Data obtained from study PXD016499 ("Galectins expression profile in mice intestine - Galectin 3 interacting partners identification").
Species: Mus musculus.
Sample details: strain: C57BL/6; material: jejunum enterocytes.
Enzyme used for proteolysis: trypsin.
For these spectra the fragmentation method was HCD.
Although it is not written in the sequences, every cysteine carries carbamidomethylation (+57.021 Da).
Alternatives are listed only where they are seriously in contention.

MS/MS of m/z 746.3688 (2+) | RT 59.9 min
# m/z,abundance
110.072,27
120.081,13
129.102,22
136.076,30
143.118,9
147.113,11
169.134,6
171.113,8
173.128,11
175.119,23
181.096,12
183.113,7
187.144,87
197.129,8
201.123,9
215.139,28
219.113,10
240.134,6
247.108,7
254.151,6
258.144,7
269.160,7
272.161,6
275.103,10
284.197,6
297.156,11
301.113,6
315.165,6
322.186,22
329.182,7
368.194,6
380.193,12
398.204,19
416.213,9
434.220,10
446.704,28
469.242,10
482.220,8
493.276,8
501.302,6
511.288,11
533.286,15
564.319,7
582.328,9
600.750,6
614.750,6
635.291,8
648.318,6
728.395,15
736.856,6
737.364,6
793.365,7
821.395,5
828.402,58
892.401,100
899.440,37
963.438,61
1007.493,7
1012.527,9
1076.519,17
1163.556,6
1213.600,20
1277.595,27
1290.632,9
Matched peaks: {"175.119": "y1", "434.220": "y3", "533.286": "y4", "648.318": "y5", "892.401": "y7", "446.704": "y7^2", "963.438": "y8", "482.220": "y8^2", "1076.519": "y9", "1163.556": "y10", "1277.595": "y12", "215.139": "b2", "272.161": "b3", "329.182": "b4", "416.213": "b5", "828.402": "y7-64", "899.440": "y8-64", "1012.527": "y9-64", "1213.600": "y12-64", "197.129": "b2-18", "254.151": "b3-18", "398.204": "b5-18", "511.288": "b6-18", "582.328": "b7-18", "187.144": "a2", "737.364": "parent-18^2", "143.118": "LG-28 internal", "171.113": "LG internal", "173.128": "SI-28 internal", "183.113": "SI-18 internal", "201.123": "SI internal", "240.134": "GSI-18 internal", "258.144": "GSI internal", "315.165": "LGGS internal"}
Possible peptides:
#1 TLGGSIAPM(ox)DVCVR (99%)
PTMs: oxidation on M9
Elemental formula: C61H106N18O21S2
Precursor error: +0.6 ppm
Matched intensity: 68%
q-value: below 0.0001
Precursor neutral mass: 1490.723 Da